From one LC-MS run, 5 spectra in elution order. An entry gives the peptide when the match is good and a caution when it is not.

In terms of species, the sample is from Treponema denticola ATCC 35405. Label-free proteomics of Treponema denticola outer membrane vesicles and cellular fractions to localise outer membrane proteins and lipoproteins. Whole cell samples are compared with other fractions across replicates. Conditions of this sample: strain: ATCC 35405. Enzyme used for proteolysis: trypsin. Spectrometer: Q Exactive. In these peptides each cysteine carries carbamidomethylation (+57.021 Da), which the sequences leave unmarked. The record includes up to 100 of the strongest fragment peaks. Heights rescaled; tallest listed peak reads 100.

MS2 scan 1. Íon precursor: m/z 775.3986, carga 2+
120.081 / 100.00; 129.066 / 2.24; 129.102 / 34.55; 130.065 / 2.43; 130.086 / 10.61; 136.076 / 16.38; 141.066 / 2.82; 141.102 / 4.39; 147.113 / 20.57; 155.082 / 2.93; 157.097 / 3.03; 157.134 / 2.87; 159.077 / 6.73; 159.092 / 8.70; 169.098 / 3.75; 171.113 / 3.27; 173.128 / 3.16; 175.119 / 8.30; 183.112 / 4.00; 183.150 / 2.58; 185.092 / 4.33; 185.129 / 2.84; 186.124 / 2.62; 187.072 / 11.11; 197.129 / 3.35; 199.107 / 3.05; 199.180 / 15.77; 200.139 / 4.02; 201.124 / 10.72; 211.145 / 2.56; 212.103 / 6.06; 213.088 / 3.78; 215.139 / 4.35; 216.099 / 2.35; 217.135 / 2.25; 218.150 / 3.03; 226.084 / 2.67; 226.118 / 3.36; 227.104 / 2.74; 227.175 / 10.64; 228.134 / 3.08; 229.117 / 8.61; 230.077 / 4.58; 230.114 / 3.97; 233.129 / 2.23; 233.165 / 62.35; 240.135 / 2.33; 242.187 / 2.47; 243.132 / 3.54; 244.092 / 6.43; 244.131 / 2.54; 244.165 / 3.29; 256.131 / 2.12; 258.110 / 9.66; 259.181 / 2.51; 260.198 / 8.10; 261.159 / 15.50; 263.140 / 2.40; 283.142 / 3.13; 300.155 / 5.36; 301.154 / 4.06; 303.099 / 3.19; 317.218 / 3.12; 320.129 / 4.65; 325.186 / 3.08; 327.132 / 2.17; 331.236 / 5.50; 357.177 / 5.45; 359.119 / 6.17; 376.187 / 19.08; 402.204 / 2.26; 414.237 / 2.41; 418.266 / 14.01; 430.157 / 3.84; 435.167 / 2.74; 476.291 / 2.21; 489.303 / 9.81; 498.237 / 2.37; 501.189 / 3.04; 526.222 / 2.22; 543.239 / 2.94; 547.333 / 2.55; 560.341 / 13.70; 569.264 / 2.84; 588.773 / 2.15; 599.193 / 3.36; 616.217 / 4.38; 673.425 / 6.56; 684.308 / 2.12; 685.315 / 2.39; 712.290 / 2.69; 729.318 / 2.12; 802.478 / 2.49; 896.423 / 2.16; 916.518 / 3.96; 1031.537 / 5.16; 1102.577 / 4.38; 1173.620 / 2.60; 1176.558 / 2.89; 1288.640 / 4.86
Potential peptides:
1. FIDAADNEIAASALK via the M+1 peak (99%)
Backbone bonds with an ion: 12 of 14
Interpreted peaks:
* 120.081 = immonium F
* 129.102 = y1-H2O
* 130.086 = y1-NH3
* 141.066 = AS-H2O internal
* 147.113 = y1
* 157.134 = IA-CO internal
* 159.077 = AS internal
* 185.129 = IA internal
* 187.072 = DA internal
* 201.124 = ID-CO internal
* 212.103 = AAS-H2O internal
* 215.139 = EI-CO internal
* 216.099 = NE-CO internal
* 226.084 = NE-H2O internal
* 229.117 = ID internal
* 230.077 = DN internal
* 230.114 = AAS internal
* 233.165 = a2
* 242.187 = y2-H2O
* 243.132 = EI internal
* 244.092 = NE internal
* 258.110 = DAA internal
* 260.198 = y2
* 261.159 = b2
* 300.155 = IDA internal
* 331.236 = y3
* 357.177 = NEI internal
* 359.119 = DNE internal
* 376.187 = b3
* 418.266 = y4
* 430.157 = ADNE internal
* 489.303 = y5
* 560.341 = y6
* 673.425 = y7
* 729.318 = b7-H2O
* 916.518 = y9
* 1031.537 = y10
* 1102.577 = y11
* 1173.620 = y12
* 1288.640 = y13

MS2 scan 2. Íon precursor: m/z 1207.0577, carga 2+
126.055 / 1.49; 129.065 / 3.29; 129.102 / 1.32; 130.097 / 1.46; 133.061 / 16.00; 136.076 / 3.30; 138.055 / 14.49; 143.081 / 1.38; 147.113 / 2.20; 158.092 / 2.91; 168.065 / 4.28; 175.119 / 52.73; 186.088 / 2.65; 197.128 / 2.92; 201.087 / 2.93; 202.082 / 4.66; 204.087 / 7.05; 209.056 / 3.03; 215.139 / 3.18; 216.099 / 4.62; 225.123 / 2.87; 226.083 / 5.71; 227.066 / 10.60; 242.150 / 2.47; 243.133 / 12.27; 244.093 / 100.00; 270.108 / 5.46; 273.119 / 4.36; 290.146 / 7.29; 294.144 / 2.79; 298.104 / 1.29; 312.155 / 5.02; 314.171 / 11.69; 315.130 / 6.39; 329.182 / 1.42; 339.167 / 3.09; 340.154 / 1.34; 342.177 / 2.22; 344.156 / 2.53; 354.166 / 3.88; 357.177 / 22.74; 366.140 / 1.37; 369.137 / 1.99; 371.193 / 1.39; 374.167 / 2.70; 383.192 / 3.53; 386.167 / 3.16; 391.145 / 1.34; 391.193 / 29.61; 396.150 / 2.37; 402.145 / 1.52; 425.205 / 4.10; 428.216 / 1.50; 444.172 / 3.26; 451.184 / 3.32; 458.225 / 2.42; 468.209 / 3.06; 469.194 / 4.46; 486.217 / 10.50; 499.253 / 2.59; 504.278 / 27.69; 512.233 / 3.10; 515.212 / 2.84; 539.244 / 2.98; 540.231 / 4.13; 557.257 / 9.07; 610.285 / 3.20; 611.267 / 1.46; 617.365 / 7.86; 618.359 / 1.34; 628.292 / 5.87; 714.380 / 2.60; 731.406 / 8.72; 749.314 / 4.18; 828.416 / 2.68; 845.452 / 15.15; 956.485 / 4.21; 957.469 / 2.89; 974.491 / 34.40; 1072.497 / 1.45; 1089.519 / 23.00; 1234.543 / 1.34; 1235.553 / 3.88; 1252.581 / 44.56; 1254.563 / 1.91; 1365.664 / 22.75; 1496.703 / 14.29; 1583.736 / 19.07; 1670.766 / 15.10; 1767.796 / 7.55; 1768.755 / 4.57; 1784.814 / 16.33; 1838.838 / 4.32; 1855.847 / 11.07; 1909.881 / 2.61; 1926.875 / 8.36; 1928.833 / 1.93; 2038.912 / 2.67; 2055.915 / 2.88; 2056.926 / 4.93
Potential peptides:
1. DQIEAANSSMIYDENNIITDR via the M+1 peak (99%)
Backbone bonds with an ion: 19 of 20
Interpreted peaks:
* 136.076 = immonium Y
* 143.081 = AA internal
* 158.092 = y1-NH3
* 175.119 = y1
* 186.088 = AN internal
* 197.128 = IT-H2O internal
* 201.087 = EA internal
* 202.082 = NS internal
* 215.139 = IT internal
* 216.099 = a2
* 225.123 = IE-H2O internal
* 226.083 = b2-H2O
* 227.066 = b2-NH3
* 242.150 = QI internal
* 243.133 = IE internal
* 244.093 = b2
* 273.119 = y2-NH3
* 290.146 = y2
* 314.171 = IEA internal
* 329.182 = a3
* 339.167 = b3-H2O
* 340.154 = b3-NH3
* 342.177 = NNI internal
* 344.156 = AANS internal
* 357.177 = b3
* 371.193 = QIE internal
* 374.167 = y3-NH3
* 386.167 = EAAN internal
* 391.193 = y3
* 458.225 = a4
* 468.209 = b4-H2O
* 469.194 = b4-NH3
* 486.217 = b4
* 504.278 = y4
* 539.244 = b5-H2O
* 540.231 = b5-NH3
* 557.257 = b5
* 610.285 = b6-H2O
* 611.267 = b6-NH3
* 617.365 = y5
* 628.292 = b6
* 714.380 = y6-NH3
* 731.406 = y6
* 828.416 = y7-NH3
* 845.452 = y7
* 956.485 = y8-H2O
* 957.469 = y8-NH3
* 974.491 = y8
* 1072.497 = y9-NH3
* 1089.519 = y9
* 1235.553 = y10-NH3
* 1252.581 = y10
* 1365.664 = y11
* 1496.703 = y12
* 1583.736 = y13
* 1670.766 = y14
* 1767.796 = y15-NH3
* 1784.814 = y15
* 1838.838 = y16-NH3
* 1855.847 = y16
* 1926.875 = y17
* 2038.912 = y18-NH3
* 2055.915 = y18
* 2056.926 = y18 isotope

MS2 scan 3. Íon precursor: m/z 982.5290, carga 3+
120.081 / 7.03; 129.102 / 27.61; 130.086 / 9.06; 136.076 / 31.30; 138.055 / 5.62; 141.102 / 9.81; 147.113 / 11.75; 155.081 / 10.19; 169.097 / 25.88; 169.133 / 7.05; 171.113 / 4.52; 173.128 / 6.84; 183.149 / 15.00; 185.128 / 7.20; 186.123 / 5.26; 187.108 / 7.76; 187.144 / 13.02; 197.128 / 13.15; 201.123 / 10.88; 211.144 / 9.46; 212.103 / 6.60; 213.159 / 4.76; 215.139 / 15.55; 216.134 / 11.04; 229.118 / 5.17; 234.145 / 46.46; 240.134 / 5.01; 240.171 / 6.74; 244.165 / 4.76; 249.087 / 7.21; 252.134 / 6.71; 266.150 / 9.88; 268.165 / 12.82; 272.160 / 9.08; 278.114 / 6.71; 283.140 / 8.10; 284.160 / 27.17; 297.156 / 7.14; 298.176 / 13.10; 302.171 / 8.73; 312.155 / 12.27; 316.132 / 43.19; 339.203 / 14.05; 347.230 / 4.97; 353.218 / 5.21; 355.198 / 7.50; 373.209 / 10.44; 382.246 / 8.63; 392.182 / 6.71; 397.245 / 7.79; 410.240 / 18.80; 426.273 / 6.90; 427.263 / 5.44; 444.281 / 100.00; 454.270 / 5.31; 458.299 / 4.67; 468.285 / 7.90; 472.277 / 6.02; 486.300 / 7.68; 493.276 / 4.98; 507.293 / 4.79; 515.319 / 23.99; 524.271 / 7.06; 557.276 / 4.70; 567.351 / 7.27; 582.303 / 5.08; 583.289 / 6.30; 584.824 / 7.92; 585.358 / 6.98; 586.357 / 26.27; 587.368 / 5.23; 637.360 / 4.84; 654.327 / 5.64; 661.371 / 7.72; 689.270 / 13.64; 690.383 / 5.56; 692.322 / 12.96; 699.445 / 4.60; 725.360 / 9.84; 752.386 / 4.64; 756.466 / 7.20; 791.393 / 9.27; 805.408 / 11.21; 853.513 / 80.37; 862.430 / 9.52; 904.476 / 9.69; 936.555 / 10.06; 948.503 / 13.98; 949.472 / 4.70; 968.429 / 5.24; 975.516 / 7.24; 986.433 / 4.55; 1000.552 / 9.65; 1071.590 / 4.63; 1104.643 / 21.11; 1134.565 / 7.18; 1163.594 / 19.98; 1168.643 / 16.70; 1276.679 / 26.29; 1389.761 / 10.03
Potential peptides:
1. LTSLAVDGKYDLIVSSNPAM(ox)PGIAAPISK via the M+1 peak (98%)
Backbone bonds with an ion: 18 of 28
Interpreted peaks:
* 129.102 = y1-H2O
* 130.086 = y1-NH3
* 136.076 = immonium Y
* 141.102 = PA-CO internal
* 147.113 = y1
* 155.081 = PG internal
* 169.097 = PA internal
* 171.113 = AV internal
* 173.128 = SL-CO internal
* 183.149 = PI-CO internal
* 185.128 = LA internal
* 186.123 = GK internal
* 187.108 = VS internal
* 187.144 = a2
* 197.128 = b2-H2O
* 201.123 = SL internal
* 211.144 = PI internal
* 212.103 = NP internal
* 213.159 = IV internal
* 215.139 = b2
* 216.134 = y2-H2O
* 229.118 = DL internal
* 234.145 = y2
* 240.134 = AAP internal
* 268.165 = PGI internal
* 272.160 = SLA internal
* 283.140 = NPA internal
* 284.160 = b3-H2O
* 298.176 = PIS internal
* 302.171 = b3
* 316.132 = PAM(ox) internal
* 339.203 = PGIA internal
* 347.230 = y3
* 353.218 = IAAP internal
* 373.209 = TSLA internal
* 392.182 = YDL internal
* 397.245 = b4-H2O
* 410.240 = PGIAA internal
* 426.273 = y4-H2O
* 427.263 = y9++
* 444.281 = y4
* 468.285 = b5-H2O
* 507.293 = PGIAAP internal
* 515.319 = y5
* 567.351 = b6-H2O
* 582.303 = b11++
* 583.289 = PAM(ox)PGI internal
* 584.824 = y12++
* 585.358 = b6
* 586.357 = y6
* 699.445 = y7
* 756.466 = y8
* 853.513 = y9
* 936.555 = y10-CH4SO
* 1000.552 = y10
* 1071.590 = y11
* 1104.643 = y12-CH4SO
* 1163.594 = b11
* 1168.643 = y12
* 1276.679 = b12
* 1389.761 = b13

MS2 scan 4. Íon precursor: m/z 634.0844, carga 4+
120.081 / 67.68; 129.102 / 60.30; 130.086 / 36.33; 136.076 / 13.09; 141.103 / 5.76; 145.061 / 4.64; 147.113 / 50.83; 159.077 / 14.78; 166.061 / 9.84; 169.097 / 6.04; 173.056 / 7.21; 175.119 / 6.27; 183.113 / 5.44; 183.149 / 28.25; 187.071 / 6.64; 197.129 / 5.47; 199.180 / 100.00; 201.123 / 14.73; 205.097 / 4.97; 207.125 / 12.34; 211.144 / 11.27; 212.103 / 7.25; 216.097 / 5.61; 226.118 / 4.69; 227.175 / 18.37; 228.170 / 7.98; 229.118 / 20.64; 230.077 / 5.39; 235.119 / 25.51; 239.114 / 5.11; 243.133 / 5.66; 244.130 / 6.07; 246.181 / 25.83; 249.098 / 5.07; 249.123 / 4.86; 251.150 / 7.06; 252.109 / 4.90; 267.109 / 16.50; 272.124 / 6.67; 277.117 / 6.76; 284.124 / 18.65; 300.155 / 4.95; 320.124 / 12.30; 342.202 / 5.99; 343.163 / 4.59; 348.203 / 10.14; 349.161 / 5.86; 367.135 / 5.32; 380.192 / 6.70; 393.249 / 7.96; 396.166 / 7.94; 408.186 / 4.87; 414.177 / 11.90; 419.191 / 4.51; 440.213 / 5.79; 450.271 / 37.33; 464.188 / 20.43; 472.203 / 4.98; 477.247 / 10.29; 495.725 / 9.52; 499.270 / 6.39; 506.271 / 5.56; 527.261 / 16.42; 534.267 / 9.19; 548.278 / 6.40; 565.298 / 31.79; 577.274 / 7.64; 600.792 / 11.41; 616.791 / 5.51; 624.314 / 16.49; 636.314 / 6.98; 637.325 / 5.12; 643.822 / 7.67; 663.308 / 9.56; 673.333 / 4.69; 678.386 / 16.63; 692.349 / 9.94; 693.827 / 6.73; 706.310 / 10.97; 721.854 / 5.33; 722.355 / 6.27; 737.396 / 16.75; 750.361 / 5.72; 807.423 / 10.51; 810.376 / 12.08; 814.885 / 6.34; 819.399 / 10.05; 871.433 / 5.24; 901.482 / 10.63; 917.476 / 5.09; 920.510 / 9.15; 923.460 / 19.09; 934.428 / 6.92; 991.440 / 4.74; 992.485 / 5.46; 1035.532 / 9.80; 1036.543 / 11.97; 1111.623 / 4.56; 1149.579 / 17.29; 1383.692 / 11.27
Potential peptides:
1. LLDAPLHEFLPHNDLELDGFVK via the M+1 peak (99%)
Backbone bonds with an ion: 16 of 21
Interpreted peaks:
* 120.081 = immonium F
* 129.102 = y1-H2O
* 130.086 = y1-NH3
* 141.103 = AP-CO internal
* 145.061 = DG-CO internal
* 147.113 = y1
* 159.077 = DA-CO internal
* 169.097 = AP internal
* 173.056 = DG internal
* 183.149 = PL-CO internal
* 187.071 = DA internal
* 197.129 = y3++
* 199.180 = a2
* 201.123 = LD-CO internal
* 205.097 = GF internal
* 207.125 = PH-CO internal
* 211.144 = PL internal
* 227.175 = b2
* 228.170 = y2-H2O
* 229.118 = LD internal
* 230.077 = ND internal
* 235.119 = PH internal
* 239.114 = HE-CO internal
* 243.133 = LE internal
* 246.181 = y2
* 249.098 = HE-H2O internal
* 249.123 = EF-CO internal
* 251.150 = LH internal
* 252.109 = HN internal
* 267.109 = HE internal
* 277.117 = EF internal
* 284.124 = DAP internal
* 300.155 = LDA internal
* 320.124 = DGF internal
* 342.202 = b3
* 343.163 = NDL internal
* 348.203 = PLH internal
* 349.161 = PHN internal
* 367.135 = HND internal
* 380.192 = LHE internal
* 393.249 = y3
* 396.166 = HEF-H2O internal
* 414.177 = HEF internal
* 419.191 = DGFV internal
* 450.271 = y4
* 464.188 = PHND internal
* 472.203 = NDLE internal
* 477.247 = PLHE internal
* 527.261 = LHEF internal
* 565.298 = y5
* 577.274 = PHNDL internal
* 624.314 = PLHEF internal
* 637.325 = y16+++
* 643.822 = y11++
* 678.386 = y6
* 692.349 = y12++
* 737.396 = PLHEFL internal
* 807.423 = y7
* 920.510 = y8
* 1035.532 = y9
* 1036.543 = b9
* 1149.579 = y10
* 1383.692 = y12

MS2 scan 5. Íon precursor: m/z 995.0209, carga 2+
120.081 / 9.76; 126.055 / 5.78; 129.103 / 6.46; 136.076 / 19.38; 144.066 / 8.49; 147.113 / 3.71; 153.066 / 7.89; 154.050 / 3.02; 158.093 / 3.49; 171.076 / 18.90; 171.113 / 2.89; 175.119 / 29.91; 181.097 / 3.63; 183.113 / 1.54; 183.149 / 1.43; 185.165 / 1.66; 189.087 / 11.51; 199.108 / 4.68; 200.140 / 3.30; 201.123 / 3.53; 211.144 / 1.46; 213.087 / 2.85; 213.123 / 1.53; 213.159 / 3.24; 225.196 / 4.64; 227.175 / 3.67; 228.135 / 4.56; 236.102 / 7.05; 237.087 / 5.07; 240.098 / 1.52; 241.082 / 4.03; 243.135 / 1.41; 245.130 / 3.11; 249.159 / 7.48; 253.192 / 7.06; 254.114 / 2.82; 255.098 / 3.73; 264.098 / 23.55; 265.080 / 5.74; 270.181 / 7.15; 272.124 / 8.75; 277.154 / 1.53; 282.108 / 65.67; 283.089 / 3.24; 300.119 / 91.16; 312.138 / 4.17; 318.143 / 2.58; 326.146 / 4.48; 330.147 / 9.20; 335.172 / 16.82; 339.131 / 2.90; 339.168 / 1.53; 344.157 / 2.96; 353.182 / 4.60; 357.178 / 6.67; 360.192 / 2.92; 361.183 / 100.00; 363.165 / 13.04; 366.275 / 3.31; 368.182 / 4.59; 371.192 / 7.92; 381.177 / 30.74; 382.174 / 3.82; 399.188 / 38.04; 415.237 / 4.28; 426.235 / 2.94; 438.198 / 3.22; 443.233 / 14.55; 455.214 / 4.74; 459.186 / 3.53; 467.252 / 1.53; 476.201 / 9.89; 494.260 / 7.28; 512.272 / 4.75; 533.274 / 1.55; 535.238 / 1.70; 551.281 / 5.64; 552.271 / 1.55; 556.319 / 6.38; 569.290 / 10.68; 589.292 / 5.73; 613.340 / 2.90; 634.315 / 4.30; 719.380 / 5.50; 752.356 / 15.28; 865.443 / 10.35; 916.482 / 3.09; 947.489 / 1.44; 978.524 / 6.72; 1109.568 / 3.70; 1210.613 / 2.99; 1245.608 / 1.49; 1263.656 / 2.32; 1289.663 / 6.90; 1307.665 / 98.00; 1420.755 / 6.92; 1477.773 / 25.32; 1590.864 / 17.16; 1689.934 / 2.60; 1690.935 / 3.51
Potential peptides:
1. (ac)-EQVLGLPTMLIYIDGER (70%)
Interpreted peaks:
* 136.076 = immonium Y
* 144.066 = a1
* 158.093 = y1-NH3
* 171.113 = LG internal
* 175.119 = y1
* 181.097 = PT-H2O internal
* 183.149 = LP-CO internal
* 185.165 = VL-CO internal
* 199.108 = PT internal
* 200.140 = QV-CO internal
* 211.144 = LP internal
* 213.159 = VL internal
* 227.175 = LI internal
* 228.135 = QV internal
* 245.130 = ML internal
* 249.159 = IY-CO internal
* 270.181 = VLG internal
* 272.124 = a2
* 277.154 = IY internal
* 282.108 = b2-H2O
* 283.089 = b2-NH3
* 300.119 = b2
* 312.138 = PTM-H2O internal
* 330.147 = PTM internal
* 344.157 = y3-NH3
* 361.183 = y3
* 371.192 = a3
* 381.177 = b3-H2O
* 399.188 = b3
* 443.233 = LPTM internal
* 459.186 = y4-NH3
* 494.260 = b4-H2O
* 512.272 = b4
* 551.281 = b5-H2O
* 552.271 = b5-NH3
* 556.319 = PTMLI internal
* 569.290 = b5
* 589.292 = y5
* 719.380 = PTMLIY internal
* 752.356 = y6
* 865.443 = y7
* 978.524 = y8
* 1109.568 = y9
* 1210.613 = y10
* 1289.663 = y11-H2O
* 1307.665 = y11
* 1420.755 = y12
* 1477.773 = y13
* 1590.864 = y14
* 1689.934 = y15
* 1690.935 = y15 isotope